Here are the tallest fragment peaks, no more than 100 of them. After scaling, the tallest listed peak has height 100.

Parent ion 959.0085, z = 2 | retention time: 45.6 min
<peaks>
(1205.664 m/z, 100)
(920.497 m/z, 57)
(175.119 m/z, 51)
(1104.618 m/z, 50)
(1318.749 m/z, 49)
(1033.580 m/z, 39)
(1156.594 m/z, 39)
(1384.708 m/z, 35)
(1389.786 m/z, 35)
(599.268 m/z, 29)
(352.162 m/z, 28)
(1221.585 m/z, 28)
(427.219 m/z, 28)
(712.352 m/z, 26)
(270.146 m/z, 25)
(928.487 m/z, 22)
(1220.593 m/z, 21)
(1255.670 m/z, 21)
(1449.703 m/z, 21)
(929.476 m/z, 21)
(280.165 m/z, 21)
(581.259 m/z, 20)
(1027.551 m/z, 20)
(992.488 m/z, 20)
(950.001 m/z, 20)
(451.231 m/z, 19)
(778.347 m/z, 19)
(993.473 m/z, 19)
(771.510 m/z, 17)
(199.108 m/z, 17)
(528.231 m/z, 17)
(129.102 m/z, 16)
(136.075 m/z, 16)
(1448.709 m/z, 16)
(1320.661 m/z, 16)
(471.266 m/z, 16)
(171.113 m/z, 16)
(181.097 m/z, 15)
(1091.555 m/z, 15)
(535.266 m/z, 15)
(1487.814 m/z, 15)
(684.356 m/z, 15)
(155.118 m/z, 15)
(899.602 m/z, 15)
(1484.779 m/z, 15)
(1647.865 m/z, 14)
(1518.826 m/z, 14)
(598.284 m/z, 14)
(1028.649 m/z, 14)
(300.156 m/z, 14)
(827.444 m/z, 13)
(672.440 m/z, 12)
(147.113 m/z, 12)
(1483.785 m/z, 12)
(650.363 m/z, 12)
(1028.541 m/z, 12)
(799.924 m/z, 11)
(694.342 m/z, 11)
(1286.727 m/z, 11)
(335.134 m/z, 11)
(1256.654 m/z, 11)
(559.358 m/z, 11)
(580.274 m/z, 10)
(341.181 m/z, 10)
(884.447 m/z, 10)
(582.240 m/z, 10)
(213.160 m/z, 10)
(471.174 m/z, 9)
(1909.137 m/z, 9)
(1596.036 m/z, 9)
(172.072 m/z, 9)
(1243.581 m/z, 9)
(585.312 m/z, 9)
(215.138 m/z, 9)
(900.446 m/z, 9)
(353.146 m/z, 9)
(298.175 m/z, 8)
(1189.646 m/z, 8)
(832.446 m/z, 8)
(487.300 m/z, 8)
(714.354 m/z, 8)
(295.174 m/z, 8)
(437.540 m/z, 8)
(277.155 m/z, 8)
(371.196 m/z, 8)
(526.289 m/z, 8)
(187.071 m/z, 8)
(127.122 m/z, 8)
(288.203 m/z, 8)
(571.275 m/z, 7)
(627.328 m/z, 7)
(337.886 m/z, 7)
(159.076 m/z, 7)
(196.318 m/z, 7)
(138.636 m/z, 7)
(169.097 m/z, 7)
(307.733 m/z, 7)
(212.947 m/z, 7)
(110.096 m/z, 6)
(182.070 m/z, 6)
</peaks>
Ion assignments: 127.122 a1+ | 136.075 Y immonium | 155.118 b1+ | 175.119 y1+ | 270.146 b2+ | 371.196 a3+ | 487.300 y4+ | 528.231 b4+ | 571.275 a5+ | 581.259 b5-H2O+ | 582.240 b5-NH3+ | 599.268 b5+ | 650.363 y5+ | 684.356 a6+ | 694.342 b6-H2O+ | 712.352 b6+ | 920.497 y8+ | 950.001 precursor-H2O++ | 1033.580 y9+ | 1104.618 y10+ | 1205.664 y11+ | 1318.749 y12+ | 1389.786 y13+ | 1518.826 y14+ | 1647.865 y15+
Call: [Delta:H(2)C(2)]-KDEEAITALGNVYLAQR
Posterior probability: 0.70

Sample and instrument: organism=Prevotella intermedia ATCC 25611 = DSM 20706. The sample: strain: ATCC 25611; medium: brain-heart infusion and tryptic soy broth with hemin, vitamin K and cysteine; time: 24 h growth. Proteins were digested with trypsin. The mass spectrometer was Orbitrap Fusion Lumos.